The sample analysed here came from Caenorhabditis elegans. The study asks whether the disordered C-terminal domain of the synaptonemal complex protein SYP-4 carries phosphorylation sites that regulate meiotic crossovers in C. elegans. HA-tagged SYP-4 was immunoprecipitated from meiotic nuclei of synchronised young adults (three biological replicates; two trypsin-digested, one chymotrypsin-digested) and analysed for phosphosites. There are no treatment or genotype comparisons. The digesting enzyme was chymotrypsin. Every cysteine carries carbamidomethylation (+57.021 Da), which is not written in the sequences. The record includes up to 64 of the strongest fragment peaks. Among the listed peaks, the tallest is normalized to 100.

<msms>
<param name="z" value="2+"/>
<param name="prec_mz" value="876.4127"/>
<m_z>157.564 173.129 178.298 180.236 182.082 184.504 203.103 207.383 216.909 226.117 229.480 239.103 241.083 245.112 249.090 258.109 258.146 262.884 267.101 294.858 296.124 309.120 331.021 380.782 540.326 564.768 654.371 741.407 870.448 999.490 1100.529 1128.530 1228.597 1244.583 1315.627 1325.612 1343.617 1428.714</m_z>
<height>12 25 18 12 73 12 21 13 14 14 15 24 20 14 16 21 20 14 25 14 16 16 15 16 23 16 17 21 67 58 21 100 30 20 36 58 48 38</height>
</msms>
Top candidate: VRVANNSEEEQSIGGY
Confidence: 99%
Not ruled out: none close
Modifications: none; Elemental formula: C72H114N22O29; Monoisotopic mass: 1750.8122 Da; Precursor error: -0.8 ppm; Share of listed intensity explained: 61%; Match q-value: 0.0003; Protein match: Lamin-1 (lmn-1, Q21443); Protein's organism: Caenorhabditis elegans; Measured neutral mass: 1750.811 Da
What each peak is:
182.082,y1+
239.103,y2+
258.109,EQ internal
258.146,SIG internal
296.124,y3+
540.326,b5+
564.768,b10++
654.371,b6+
741.407,b7+
870.448,b8+
999.490,b9+
1100.529,a10+
1128.530,b10+
1315.627,a12+
1325.612,b12-H2O+
1343.617,b12+